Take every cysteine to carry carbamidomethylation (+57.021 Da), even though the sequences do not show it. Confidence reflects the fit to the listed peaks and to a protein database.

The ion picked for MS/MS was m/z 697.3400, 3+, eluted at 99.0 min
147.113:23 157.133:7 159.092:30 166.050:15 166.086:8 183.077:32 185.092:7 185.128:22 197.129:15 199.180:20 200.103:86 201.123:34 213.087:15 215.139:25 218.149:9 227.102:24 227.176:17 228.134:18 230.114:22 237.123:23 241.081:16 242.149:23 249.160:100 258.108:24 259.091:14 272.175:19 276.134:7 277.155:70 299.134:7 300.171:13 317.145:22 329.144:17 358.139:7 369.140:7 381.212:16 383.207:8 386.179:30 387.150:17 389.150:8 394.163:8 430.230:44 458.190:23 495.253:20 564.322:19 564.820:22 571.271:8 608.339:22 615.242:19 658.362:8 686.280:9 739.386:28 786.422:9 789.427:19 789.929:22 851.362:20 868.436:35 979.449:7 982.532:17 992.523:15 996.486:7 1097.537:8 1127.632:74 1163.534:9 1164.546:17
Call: AQWITYETTQEMLNYAK
ID confidence: secure, 99%
Mods: none
Formula: C94H140N22O30S
Precursor mass error: +7.4 ppm
Matched intensity: 29%
Bond coverage: 11 of 16
Protein: Kinetochore-associated protein 1 (KNTC1, P50748)
Location: 478-494
Species: Homo sapiens
Observed mass: 2088.998 Da
Residues the ladder does not order: A1-Q2, I4-T8
Annotation: b2 at 200.10 | y7 at 868.44 | y2-NH3 at 201.12 | b2-NH3 at 183.08 | immonium W at 159.09 | b3 at 386.18 | y6 at 739.39 | y1 at 147.11 | y5 at 608.34 | y4 at 495.25 | y3 at 381.21 | y2 at 218.15 | internal-TYE at 394.16 | internal-QEM at 389.15 | y9 at 1097.54 | y8 at 996.49 | y8-NH3 at 979.45

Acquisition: The material is from Homo sapiens. Conditions of this sample: material: cultured cells; fraction: HILIC fraction 8. Proteolysis was carried out with trypsin. How were the ions fragmented? By HCD.